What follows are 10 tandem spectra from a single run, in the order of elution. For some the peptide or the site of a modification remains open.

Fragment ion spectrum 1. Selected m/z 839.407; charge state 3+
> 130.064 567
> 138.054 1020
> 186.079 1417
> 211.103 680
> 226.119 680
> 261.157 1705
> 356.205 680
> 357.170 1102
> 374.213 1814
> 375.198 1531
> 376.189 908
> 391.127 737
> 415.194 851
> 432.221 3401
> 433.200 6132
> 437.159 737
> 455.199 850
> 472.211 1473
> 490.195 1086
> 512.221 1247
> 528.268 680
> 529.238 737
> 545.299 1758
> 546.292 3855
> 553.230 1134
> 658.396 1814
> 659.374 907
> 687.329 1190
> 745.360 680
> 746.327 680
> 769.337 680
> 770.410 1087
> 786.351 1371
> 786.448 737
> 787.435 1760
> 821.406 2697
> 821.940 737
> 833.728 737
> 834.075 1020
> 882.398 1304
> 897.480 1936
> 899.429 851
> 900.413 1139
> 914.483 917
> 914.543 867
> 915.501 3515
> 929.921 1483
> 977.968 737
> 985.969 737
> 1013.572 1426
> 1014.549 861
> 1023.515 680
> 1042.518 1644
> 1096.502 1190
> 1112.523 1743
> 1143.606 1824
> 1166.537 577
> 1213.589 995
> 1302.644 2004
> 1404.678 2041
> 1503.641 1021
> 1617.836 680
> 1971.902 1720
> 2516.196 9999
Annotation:
* 261.157 = y2
* 376.189 = y3
* 433.200 = y4
* 546.292 = y5
* 659.374 = y6
* 787.435 = y7
* 915.501 = y8
* 1014.549 = y9
* 1143.606 = y10
* 1404.678 = y12
* 472.211 = b5
* 529.238 = b6
* 786.351 = b8
* 899.429 = b9
* 1112.523 = b11
* 1213.589 = b12
* 415.194 = y4-18
* 770.410 = y7-17
* 985.969 = y17-17^2
* 882.398 = b9-17
* 833.728 = precursor-17^3
* 391.127 = internal TC[Carbamidomethyl]E
* 490.195 = internal VTC[Carbamidomethyl]E
Best hit: GQNTAGQEINVTC[Carbamidomethyl]EVQQLLGN[Deamidated]NK
Probability correct: 70%
Next best: GQNTAGQEINVTC[Carbamidomethyl]EVQQ[Deamidated]LLGNNK - 10%; GQNTAGQEINVTC[Carbamidomethyl]EVQ[Deamidated]QLLGNNK - 5%
Precursor neutral mass: 2515.199 Da

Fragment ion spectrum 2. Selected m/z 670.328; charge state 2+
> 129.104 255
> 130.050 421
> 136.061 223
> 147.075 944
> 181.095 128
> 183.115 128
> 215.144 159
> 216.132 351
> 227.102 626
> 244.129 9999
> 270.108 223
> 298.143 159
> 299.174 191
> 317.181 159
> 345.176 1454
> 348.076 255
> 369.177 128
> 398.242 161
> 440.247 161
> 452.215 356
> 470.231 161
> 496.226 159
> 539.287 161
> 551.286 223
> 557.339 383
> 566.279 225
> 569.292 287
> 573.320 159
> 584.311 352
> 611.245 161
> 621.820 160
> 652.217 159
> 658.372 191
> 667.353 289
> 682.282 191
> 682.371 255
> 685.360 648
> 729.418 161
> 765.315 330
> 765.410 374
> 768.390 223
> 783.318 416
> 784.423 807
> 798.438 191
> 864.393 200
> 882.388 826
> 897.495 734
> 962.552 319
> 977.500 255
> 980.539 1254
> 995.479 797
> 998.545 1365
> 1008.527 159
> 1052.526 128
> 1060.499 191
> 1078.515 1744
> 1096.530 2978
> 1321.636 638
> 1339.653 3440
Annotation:
* 147.075 = y1
* 244.129 = y2
* 345.176 = y3
* 557.339 = y5
* 658.372 = y6
* 729.418 = y7
* 216.132 = b2
* 496.226 = b4
* 611.245 = b5
* 682.282 = b6
* 783.318 = b7
* 882.388 = b8
* 995.479 = b9
* 1096.530 = b10
* 130.050 = y1-17
* 227.102 = y2-17
* 440.247 = y4-18
* 398.242 = b4-98
* 584.311 = b6-98
* 685.360 = b7-98
* 765.315 = b7-18
* 784.423 = b8-98
* 864.393 = b8-18
* 897.495 = b9-98
* 998.545 = b10-98
* 1078.515 = b10-18
* 1339.653 = precursor
Best hit: SKS[Phospho]IDATVLTPQ
Probability correct: 95%
Calculated mass: 1338.6432 Da
Precursor neutral mass: 1338.641 Da
Specificity: one end was not made by the enzyme
Order not fixed by the main ion series: S1-K2, S3-I4

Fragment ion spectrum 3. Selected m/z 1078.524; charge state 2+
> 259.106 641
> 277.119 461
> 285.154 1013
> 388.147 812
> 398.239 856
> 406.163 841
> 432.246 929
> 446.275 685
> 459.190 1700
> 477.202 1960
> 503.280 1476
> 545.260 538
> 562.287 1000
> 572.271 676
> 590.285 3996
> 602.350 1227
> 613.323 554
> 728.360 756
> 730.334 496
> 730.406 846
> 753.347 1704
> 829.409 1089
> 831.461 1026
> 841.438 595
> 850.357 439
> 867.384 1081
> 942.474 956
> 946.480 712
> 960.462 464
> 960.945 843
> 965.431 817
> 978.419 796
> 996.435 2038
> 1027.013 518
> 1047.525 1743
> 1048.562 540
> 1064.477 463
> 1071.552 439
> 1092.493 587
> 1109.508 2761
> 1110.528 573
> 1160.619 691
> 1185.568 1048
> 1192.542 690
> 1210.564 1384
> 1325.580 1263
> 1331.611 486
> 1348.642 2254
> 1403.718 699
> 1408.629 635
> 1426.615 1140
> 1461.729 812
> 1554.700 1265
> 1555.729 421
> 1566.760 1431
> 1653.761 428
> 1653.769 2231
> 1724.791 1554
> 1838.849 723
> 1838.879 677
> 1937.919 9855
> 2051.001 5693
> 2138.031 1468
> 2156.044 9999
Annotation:
* 432.246 = y4
* 503.280 = y5
* 602.350 = y6
* 730.406 = y7
* 831.461 = y8
* 946.480 = y9
* 1047.525 = y10
* 1160.619 = y11
* 1403.718 = y13
* 1566.760 = y14
* 277.119 = b2
* 406.163 = b3
* 477.202 = b4
* 590.285 = b5
* 753.347 = b6
* 867.384 = b7
* 996.435 = b8
* 1109.508 = b9
* 1210.564 = b10
* 1325.580 = b11
* 1426.615 = b12
* 1554.700 = b13
* 1653.761 = b14
* 1724.791 = b15
* 1838.849 = b16
* 1937.919 = b17
* 2051.001 = b18
* 259.106 = b2-18
* 388.147 = b3-18
* 459.190 = b4-18
* 572.271 = b5-18
* 850.357 = b7-17
* 978.419 = b8-18
* 1092.493 = b9-17
* 1192.542 = b10-18
* 1408.629 = b12-18
* 562.287 = a5
* 2156.044 = precursor
* 285.154 = internal VAN
* 398.239 = internal ANVI
Best hit: EFEAIYNELTDTQVANVIS
Probability correct: 99%
Calculated mass: 2155.0321 Da
Precursor neutral mass: 2155.033 Da
Specificity: one end was not made by the enzyme
Order not fixed by the main ion series: E1-F2

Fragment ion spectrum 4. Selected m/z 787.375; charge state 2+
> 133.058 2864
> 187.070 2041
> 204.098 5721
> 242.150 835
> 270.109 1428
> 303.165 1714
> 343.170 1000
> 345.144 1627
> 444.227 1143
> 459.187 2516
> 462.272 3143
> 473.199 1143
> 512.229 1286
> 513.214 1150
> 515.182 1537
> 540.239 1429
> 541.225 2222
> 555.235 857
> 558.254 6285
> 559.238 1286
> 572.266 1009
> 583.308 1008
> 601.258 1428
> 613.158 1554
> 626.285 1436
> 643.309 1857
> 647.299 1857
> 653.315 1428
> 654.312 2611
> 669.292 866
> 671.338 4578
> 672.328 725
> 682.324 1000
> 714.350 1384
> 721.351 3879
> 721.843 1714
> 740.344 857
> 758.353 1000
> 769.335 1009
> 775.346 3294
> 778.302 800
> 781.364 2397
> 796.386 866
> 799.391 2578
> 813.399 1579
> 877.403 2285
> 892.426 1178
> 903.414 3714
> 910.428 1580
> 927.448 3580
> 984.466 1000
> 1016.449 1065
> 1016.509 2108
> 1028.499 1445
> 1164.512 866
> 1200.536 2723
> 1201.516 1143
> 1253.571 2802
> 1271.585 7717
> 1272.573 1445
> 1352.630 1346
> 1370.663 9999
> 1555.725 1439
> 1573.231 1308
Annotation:
* 133.058 = y1
* 204.098 = y2
* 303.165 = y3
* 647.299 = y7
* 775.346 = y8
* 903.414 = y9
* 1016.509 = y10
* 345.144 = b4
* 459.187 = b5
* 558.254 = b6
* 671.338 = b7
* 799.391 = b8
* 927.448 = b9
* 1028.499 = b10
* 1200.536 = b12
* 1271.585 = b13
* 1370.663 = b14
* 187.070 = y2-17
* 270.109 = b3-18
* 540.239 = b6-18
* 541.225 = b6-17
* 653.315 = b7-18
* 654.312 = b7-17
* 910.428 = b9-17
* 1253.571 = b13-18
* 1352.630 = b14-18
* 242.150 = internal LQ
Best hit: DTAGNVLQQTGDAVAN
Probability correct: 99%
Calculated mass: 1572.7380 Da
Precursor neutral mass: 1572.735 Da
Specificity: one end was not made by the enzyme
Order not fixed by the main ion series: D1-G4, G11-D12

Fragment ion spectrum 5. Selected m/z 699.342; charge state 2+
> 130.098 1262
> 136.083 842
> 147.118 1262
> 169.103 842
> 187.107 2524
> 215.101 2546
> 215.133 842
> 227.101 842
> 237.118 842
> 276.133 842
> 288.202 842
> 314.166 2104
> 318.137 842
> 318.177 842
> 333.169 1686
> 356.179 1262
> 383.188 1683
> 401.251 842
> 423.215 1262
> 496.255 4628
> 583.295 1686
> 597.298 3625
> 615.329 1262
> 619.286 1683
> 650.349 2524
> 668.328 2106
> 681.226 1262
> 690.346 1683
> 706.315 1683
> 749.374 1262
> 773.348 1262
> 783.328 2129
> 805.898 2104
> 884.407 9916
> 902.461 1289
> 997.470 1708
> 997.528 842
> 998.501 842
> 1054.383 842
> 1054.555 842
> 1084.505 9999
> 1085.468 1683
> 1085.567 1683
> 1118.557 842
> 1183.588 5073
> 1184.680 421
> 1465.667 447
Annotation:
* 597.298 = y5
* 668.328 = y6
* 884.407 = y8
* 997.470 = y9
* 1084.505 = y10
* 1183.588 = y11
* 215.101 = b2
* 314.166 = b3
* 615.329 = b6
* 902.461 = b9
* 583.295 = y11-18^2
* 383.188 = b4-18
* 1118.557 = b11-18
* 187.107 = a2
* 690.346 = precursor-18^2
Best hit: DVVSLTDATYADK
Probability correct: 99%
Calculated mass: 1396.6722 Da
Precursor neutral mass: 1396.669 Da
Specificity: one end was not made by the enzyme
Order not fixed by the main ion series: D1-V2, Y10-K13

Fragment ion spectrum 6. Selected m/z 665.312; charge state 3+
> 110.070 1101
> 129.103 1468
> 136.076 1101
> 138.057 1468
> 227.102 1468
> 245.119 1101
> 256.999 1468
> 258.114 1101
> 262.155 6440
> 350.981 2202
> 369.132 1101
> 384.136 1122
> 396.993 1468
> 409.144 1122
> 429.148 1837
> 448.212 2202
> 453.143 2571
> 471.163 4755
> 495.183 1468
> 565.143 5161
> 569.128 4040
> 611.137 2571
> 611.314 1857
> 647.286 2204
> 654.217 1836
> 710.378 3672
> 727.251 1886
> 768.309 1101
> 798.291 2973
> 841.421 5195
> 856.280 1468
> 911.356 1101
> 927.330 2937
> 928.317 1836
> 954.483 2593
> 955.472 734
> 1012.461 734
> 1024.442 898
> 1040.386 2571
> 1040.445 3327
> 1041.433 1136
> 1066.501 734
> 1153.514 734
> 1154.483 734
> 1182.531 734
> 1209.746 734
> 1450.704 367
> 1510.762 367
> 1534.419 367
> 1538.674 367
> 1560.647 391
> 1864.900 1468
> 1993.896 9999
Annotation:
* 262.155 = y2
* 448.212 = y4
* 856.280 = y5
* 927.330 = y6
* 1153.514 = y8
* 611.314 = b6
* 710.378 = b7
* 841.421 = b8
Best hit: KGQAPEVMIIAC[Glutathione]ADSR
Probability correct: 40%
Precursor neutral mass: 1992.914 Da

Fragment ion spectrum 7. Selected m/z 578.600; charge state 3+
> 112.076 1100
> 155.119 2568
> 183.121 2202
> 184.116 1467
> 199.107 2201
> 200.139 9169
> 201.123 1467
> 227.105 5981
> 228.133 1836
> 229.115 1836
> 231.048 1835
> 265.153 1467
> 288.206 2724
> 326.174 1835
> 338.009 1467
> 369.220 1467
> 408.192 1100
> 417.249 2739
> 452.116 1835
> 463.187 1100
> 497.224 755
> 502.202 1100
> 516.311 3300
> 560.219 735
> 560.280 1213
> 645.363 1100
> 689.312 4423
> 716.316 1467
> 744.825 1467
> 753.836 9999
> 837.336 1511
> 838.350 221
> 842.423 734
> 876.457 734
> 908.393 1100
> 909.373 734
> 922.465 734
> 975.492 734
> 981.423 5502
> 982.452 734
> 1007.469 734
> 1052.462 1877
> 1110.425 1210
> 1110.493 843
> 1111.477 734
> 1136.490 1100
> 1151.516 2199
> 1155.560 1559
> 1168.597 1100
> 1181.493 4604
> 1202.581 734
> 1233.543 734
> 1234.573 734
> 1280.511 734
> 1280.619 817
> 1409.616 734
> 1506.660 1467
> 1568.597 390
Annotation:
* 288.206 = y2
* 417.249 = y3
* 516.311 = y4
* 645.363 = y5
* 1181.493 = y8
* 1409.616 = y10
* 1506.660 = y11
* 753.836 = y11^2
* 228.133 = b2
* 744.825 = y11-18^2
* 200.139 = a2
* 326.174 = internal PEV
Best hit: NLPEVAGC[Glutathione]EVELR
Probability correct: 90%
Calculated mass: 1732.7760 Da
Precursor neutral mass: 1732.778 Da
Order not fixed by the main ion series: N1-L2, E4-V5, A6-C8, L12-R13

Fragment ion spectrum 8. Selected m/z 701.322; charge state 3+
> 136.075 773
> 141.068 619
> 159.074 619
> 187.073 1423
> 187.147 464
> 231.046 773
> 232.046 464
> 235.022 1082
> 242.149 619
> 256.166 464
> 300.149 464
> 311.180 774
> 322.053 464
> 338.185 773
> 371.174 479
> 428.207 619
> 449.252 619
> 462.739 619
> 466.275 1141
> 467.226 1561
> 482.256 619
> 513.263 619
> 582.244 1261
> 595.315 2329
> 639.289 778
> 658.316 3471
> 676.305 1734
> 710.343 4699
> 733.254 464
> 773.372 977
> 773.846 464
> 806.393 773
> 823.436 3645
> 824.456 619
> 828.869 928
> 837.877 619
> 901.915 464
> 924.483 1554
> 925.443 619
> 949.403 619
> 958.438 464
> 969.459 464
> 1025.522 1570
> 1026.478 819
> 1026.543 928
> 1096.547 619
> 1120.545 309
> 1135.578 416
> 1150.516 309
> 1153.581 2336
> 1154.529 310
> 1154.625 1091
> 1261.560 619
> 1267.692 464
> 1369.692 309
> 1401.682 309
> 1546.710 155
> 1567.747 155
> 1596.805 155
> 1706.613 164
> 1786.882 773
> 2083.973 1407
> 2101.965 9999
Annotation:
* 466.275 = y3
* 595.315 = y4
* 710.343 = y5
* 823.436 = y6
* 924.483 = y7
* 462.739 = y7^2
* 1025.522 = y8
* 513.263 = y8^2
* 1096.547 = y9
* 1153.581 = y10
* 837.877 = y12^2
* 901.915 = y13^2
* 958.438 = y14^2
* 187.073 = b2
* 428.207 = b4
* 449.252 = y3-17
* 806.393 = y6-17
* 1135.578 = y10-18
* 828.869 = y12-18^2
* 159.074 = a2
* 242.149 = internal LQ
* 136.075 = immonium Y
Best hit: GELQC[Glutathione]IGATTLDEYRK
Probability correct: 45%
Next best: GELQC[Glutathione]IGATTIDEYRK - 45%
Precursor neutral mass: 2100.944 Da

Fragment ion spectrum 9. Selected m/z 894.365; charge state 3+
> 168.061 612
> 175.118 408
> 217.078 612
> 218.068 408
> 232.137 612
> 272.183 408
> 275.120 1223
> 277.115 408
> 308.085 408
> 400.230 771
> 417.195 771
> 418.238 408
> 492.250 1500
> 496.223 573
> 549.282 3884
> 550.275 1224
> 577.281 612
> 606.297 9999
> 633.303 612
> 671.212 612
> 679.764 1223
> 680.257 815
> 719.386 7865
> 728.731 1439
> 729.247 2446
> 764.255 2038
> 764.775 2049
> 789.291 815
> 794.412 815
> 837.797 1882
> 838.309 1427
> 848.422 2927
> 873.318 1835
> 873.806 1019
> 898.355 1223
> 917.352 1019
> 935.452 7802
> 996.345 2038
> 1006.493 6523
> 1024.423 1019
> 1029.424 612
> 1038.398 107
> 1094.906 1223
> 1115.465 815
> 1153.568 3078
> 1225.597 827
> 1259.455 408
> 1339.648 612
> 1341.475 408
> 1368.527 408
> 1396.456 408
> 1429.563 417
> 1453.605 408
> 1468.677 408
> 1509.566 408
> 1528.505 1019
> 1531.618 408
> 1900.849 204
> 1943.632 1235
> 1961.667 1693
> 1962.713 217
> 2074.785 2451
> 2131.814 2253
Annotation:
* 175.118 = y1
* 232.137 = y2
* 492.250 = y4
* 549.282 = y5
* 606.297 = y6
* 719.386 = y7
* 848.422 = y8
* 935.452 = y9
* 1006.493 = y10
* 1153.568 = y11
* 577.281 = y11^2
* 1339.648 = y13
* 1468.677 = y14
* 275.120 = b2
* 996.345 = b8
* 1341.475 = b11
* 728.731 = b12^2
* 764.255 = b13^2
* 837.797 = b14^2
* 873.318 = b15^2
* 1961.667 = b17
* 2074.785 = b18
* 2131.814 = b19
* 1094.906 = b20^2
* 898.355 = b8-98
* 679.764 = b12-98^2
* 1429.563 = b13-98
Best hit: HHGYNS[Phospho]GYSEEDAFASELGGPYGR as its M+1 isotope
Probability correct: 70%
Next best: HHGYNSGYS[Phospho]EEDAFASELGGPYGR as its M+1 isotope - 20%; HHGY[Phospho]NSGYSEEDAFASELGGPYGR as its M+1 isotope - 5%
Precursor neutral mass: 2680.073 Da (M+1 peak)

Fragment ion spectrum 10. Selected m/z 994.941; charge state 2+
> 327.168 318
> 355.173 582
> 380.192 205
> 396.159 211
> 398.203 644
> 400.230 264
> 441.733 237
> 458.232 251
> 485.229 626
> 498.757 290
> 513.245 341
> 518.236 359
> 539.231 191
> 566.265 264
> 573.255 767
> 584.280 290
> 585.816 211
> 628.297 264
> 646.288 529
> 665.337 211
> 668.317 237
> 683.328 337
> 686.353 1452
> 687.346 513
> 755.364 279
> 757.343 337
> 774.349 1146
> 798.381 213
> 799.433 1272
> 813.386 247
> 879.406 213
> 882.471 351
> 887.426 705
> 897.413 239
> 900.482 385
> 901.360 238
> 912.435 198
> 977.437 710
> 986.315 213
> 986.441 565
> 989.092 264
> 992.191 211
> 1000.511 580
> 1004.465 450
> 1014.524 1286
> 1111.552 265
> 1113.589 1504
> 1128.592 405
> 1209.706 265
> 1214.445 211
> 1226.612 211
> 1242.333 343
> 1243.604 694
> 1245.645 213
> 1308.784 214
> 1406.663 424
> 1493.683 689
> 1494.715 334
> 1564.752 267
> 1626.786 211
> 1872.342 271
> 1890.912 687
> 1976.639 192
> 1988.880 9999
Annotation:
* 355.173 = y3
* 518.236 = y4
* 646.288 = y5
* 774.349 = y6
* 887.426 = y7
* 1000.511 = y8
* 1128.592 = y9
* 1243.604 = y10
* 1406.663 = y11
* 1493.683 = y12
* 1564.752 = y13
* 1111.552 = y9-17
* 327.168 = b4-98
* 398.203 = b5-98
* 485.229 = b6-98
* 1004.465 = b10-98
* 986.441 = precursor-17^2
Best hit: S[Phospho]GSLASYDQLLQQYHQA
Probability correct: 60%
Next best: SGS[Phospho]LASYDQLLQQYHQA - 35%
Precursor neutral mass: 1987.867 Da

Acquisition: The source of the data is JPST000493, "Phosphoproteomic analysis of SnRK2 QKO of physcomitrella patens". Recorded for this sample: organism: Physcomitrella patens. Digestion of the proteins employed trypsin. Acquisition was done on TripleTOF 5600.